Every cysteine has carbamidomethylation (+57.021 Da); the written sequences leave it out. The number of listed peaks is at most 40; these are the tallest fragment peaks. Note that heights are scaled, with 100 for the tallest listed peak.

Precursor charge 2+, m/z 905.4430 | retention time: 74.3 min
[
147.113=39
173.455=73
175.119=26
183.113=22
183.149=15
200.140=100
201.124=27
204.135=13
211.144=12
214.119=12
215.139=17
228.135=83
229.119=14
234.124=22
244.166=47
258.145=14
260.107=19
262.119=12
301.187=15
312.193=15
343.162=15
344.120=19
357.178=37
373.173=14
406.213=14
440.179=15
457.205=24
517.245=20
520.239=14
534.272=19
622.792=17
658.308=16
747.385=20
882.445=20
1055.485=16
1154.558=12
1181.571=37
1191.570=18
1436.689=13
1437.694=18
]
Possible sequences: {"NIEYVDTEVNVQMQK": "99%"}
Formula: C77H124N20O28S; Monoisotopic mass: 1808.8615 Da; Explained intensity: 40%; Cleavages seen: 8 of 14; Protein: DUF5105 domain-containing protein (HMPREF0397_0338, D5RAV3); Observed mass: 1808.871 Da
Matched peaks: 147.113 = y1, 200.140 = a2, 228.135 = b2, 258.145 = y2-NH3, 343.162 = int. EVN, 357.178 = b3, 406.213 = y3, 517.245 = y4-NH3, 520.239 = b4, 534.272 = y4, 747.385 = y6, 1191.570 = y10

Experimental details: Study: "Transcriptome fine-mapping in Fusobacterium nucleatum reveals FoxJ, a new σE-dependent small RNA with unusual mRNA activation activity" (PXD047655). Organism: Fusobacterium nucleatum subsp. nucleatum ATCC 23726. Conditions of this sample: strain: ATCC 23726; material: cells; genome: NZ_CP028109.1. Proteolytic enzyme: trypsin. Instrument: Orbitrap Fusion; fragmentation: HCD.